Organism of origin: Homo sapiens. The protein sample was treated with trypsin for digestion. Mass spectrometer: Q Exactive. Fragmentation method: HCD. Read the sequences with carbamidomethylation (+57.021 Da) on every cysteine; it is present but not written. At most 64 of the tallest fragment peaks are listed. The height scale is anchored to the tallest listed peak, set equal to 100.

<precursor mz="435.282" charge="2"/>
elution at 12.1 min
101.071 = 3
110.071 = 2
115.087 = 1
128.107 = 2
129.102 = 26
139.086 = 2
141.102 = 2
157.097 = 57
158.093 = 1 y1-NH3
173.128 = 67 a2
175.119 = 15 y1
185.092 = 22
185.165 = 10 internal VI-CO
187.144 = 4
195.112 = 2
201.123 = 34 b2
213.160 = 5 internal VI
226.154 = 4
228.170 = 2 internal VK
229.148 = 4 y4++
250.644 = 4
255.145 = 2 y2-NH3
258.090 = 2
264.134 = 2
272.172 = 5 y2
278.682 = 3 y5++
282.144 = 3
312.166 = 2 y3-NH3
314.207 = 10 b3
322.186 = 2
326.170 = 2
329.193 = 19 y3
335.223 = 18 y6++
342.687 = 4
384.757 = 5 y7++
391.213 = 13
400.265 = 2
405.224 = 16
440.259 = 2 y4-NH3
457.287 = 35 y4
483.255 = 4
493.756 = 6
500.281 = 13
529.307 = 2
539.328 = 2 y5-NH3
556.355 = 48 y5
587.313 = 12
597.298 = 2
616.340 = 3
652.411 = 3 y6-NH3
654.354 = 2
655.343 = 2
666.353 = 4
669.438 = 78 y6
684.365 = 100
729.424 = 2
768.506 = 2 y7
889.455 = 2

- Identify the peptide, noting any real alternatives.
  TVIVKGPR, probability 99%
Apparently also in the isolation window: SPPSPVER [z=2] - b2 185.092, b3 282.144, y4 500.281, y5 587.313, y6 684.365